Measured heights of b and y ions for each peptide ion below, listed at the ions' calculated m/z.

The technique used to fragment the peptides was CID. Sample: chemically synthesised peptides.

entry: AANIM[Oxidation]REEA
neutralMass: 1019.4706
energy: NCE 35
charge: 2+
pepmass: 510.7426
productMz: [466.219, 651.277, 439.705, 802.388, 764.361, 878.404, 504.241, 370.208, 475.224, 257.124, 401.697, 517.244, 673.345, 219.098, 931.430]
h: [999, 380, 370, 220, 150, 120, 110, 100, 100, 90, 80, 40, 40, 30, 20]
ann: ["b8++", "y5", "y7++", "b7", "y6", "y7", "y4", "b4", "y8++", "b3", "b7++", "b5", "b6", "y2", "b8"]

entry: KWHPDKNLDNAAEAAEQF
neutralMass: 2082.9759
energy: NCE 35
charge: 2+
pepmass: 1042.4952
productMz: [959.956, 895.926, 1134.569, 831.405, 1632.750, 1519.729, 885.408, 978.448, 452.240, 950.421, 664.320, 1390.686, 1420.670, 795.887, 1319.649, 1019.542, 1590.766, 1661.803, 1790.846, 565.262, 1248.612, 792.415, 760.368, 765.341, 906.458, 1769.809, 694.304, 816.879, 1292.575, 1535.697, 315.182, 423.187, 695.847, 836.378, 1065.448, 1178.532]
h: [999, 559, 420, 280, 270, 220, 210, 200, 180, 180, 160, 160, 150, 140, 140, 100, 100, 80, 80, 70, 70, 60, 50, 50, 40, 40, 30, 30, 30, 30, 20, 20, 20, 20, 20, 20]
ann: ["b17++", "b16++", "b9", "b15++", "y15", "b13", "y16++", "y17++", "b3", "y9", "b5", "b12", "y13", "b14++", "b11", "b8", "b14", "b15", "b16", "y5", "b10", "b6", "b13++", "y7", "b7", "y16", "y6", "y15++", "y12", "y14", "b2", "y3", "b12++", "y8", "y10", "y11"]

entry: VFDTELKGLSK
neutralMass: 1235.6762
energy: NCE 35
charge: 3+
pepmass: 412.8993
productMz: [495.777, 569.311, 247.144, 323.218, 438.263, 404.250, 362.171, 592.261]
h: [999, 589, 140, 130, 100, 30, 20, 20]
ann: ["y9++", "y10++", "b2", "y6++", "y8++", "y4", "b3", "b5"]

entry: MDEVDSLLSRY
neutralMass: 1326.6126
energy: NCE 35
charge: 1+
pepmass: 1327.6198
productMz: [738.414, 1081.552, 1146.546, 952.510, 853.441, 425.214, 651.382, 790.329, 1196.579, 590.213]
h: [999, 959, 390, 200, 40, 30, 20, 20, 20, 10]
ann: ["y6", "y9", "b10", "y8", "y7", "y3", "y5", "b7", "y10", "b5"]

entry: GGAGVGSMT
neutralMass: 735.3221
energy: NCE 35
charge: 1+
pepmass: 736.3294
productMz: [617.271, 342.177, 551.249, 622.286, 399.199, 486.231, 494.228, 395.159, 243.109]
h: [999, 289, 289, 184, 158, 158, 158, 53, 26]
ann: ["b8", "b5", "y6", "y7", "b6", "b7", "y5", "y4", "b4"]